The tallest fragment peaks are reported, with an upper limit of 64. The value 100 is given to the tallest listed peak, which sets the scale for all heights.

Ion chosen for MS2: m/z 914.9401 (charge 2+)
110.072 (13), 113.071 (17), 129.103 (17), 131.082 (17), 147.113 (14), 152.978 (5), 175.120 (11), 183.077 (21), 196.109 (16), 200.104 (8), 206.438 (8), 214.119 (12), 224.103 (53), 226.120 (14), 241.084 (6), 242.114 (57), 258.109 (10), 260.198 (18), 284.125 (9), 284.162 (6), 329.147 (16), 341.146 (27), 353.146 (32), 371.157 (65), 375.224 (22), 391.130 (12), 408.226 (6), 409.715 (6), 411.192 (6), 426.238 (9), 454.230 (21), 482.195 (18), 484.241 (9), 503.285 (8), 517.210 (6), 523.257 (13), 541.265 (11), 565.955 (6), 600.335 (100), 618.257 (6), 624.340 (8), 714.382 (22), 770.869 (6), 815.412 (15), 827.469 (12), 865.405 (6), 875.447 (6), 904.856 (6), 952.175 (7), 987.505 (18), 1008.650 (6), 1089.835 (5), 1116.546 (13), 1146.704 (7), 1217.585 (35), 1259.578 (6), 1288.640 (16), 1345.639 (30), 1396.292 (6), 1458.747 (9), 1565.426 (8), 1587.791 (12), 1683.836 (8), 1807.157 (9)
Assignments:
147.11 y1 +K
260.20 y2 +L
375.22 y3 +D
503.29 y4 +Q
600.34 y5 +P
714.38 y6 +N
827.47 y7 +L
987.51 y8 +C(cam)
1116.55 y9 +E
1217.59 y10 +T
1288.64 y11 +A
1345.64 y12 +G
1458.75 y13 +L
1587.79 y14 +E
242.11 b2 +(ac)-AQ
371.16 b3 +E
484.24 b4 +L
541.27 b5 +G
129.10 y1-H2O
224.10 b2-H2O
353.15 b3-H2O
523.26 b5-H2O
214.12 a2
226.12 internal-PQ
258.11 internal-QE
341.15 internal-PQD
391.13 internal-TEC(cam)
454.23 internal-PQDL
517.21 internal-EC(cam)LN
Potential peptides:
* (ac)-AQELGATEC(cam)LNPQDLK, probability 0.99
PTMs: acetylation on the N-terminus and carbamidomethylation on C9
Calculated mass: 1827.8673 Da
Mass error: -0.9 ppm
Share of listed intensity explained: 69%
Bond coverage: 14 of 15
Taxon: Homo sapiens
Neutral mass: 1827.866 Da

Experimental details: Species sampled: Homo sapiens. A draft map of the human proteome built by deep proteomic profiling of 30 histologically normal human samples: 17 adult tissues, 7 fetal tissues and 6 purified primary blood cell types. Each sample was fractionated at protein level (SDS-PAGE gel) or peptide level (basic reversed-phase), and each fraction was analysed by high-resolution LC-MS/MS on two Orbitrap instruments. Recorded for this sample: clinical group: histologically normal; time: adult; material: liver; extract: SDS-PAGE gel protein fractionation; method: gel fractionation, LTQ Orbitrap Elite; fraction: 01. Digestion of the proteins employed trypsin. Fragmentation method: HCD.